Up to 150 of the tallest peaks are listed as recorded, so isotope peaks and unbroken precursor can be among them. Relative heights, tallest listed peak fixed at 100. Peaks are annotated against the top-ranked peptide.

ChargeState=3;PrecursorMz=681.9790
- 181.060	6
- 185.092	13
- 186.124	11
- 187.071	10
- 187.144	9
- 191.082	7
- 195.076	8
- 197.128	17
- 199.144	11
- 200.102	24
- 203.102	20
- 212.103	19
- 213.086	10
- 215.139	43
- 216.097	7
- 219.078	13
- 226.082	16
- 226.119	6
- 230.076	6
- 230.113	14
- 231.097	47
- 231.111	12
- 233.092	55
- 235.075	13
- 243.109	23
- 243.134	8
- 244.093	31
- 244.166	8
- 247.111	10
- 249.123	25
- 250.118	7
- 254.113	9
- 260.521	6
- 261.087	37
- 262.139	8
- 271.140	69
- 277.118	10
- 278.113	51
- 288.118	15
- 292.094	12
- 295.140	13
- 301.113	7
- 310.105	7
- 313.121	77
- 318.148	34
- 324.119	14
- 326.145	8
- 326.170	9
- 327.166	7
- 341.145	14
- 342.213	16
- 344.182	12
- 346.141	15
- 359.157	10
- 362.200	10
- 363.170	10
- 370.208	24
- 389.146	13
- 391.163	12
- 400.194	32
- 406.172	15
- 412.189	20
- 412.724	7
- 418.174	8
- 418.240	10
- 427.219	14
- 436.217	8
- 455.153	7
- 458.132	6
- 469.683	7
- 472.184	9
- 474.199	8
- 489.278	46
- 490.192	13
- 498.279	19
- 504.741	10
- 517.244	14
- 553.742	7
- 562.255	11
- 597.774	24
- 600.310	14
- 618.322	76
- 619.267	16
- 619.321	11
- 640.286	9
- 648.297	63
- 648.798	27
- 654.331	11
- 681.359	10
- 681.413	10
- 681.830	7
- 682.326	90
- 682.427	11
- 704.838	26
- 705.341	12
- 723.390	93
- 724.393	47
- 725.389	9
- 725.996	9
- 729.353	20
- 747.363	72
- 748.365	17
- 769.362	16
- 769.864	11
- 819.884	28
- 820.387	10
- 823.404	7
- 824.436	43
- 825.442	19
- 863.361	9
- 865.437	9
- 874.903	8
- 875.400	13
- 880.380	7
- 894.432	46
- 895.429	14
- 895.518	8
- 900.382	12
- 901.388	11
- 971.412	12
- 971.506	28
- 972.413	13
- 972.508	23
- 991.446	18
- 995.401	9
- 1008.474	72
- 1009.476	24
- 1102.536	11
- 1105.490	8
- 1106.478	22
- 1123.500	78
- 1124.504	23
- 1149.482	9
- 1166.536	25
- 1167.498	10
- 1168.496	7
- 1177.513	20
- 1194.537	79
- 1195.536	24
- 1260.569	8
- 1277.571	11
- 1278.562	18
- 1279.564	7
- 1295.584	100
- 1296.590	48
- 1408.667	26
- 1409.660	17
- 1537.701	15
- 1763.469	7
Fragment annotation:
  187.071 AD internal
  187.144 IT-CO internal
  197.128 IT-H2O internal
  203.102 TE-CO internal
  212.103 QT-H2O internal
  213.086 TE-H2O internal
  215.139 IT internal
  230.076 DN internal
  230.113 QT internal
  231.097 TE internal
  243.109 NQ internal
  243.134 EI internal
  249.123 FE-CO internal
  250.118 a2
  261.087 b2-NH3
  262.139 y2
  277.118 FE internal
  278.113 b2
  288.118 TAD internal
  301.113 ADN internal
  326.170 TEI-H2O internal
  341.145 QTE-H2O internal
  344.182 TEI internal
  359.157 QTE internal
  389.146 b3-NH3
  391.163 NFE internal
  406.172 b3
  418.240 y3
  489.278 y4
  490.192 b4-NH3
  504.741 y8^2
  553.742 y9-NH3^2
  562.255 y9^2
  597.774 y10^2
  600.310 y5-H2O
  618.322 y5
  619.321 y5 M+1
  648.297 y11^2
  648.798 y11^2 M+1
  704.838 y12^2
  705.341 y12^2 M+1
  729.353 y6-H2O
  747.363 y6
  748.365 y6 M+1
  769.362 y13^2
  769.864 y13^2 M+1
  819.884 y14^2
  820.387 y14^2 M+1
  874.903 y15-H2O^2
  875.400 y15-NH3^2
  894.432 y7
  895.429 y7 M+1
  991.446 y8-NH3
  1008.474 y8
  1009.476 y8 M+1
  1105.490 y9-H2O
  1106.478 y9-NH3
  1123.500 y9
  1124.504 y9 M+1
  1177.513 y10-NH3
  1194.537 y10
  1195.536 y10 M+1
  1277.571 y11-H2O
  1278.562 y11-NH3
  1279.564 y11-NH3 M+1
  1295.584 y11
  1296.590 y11 M+1
  1408.667 y12
  1409.660 y12 M+1
  1537.701 y13
Likeliest peptide: YNQTEITADNFEEARDK
ID confidence: firm, 99%
Next best: none
Modified residues: none
Monoisotopic mass: 2042.9181 Da
Precursor error: -1.4 ppm
Intensity explained: 56%
Backbone bonds with an ion: 14 of 16
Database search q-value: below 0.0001
Measured neutral mass: 2042.915 Da

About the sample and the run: The sample material stems from Chlorobaculum tepidum TLS. Recorded for this sample: material: whole cell lysate; time: 40 hours post incubation. Digestion: trypsin. Acquired with HCD fragmentation.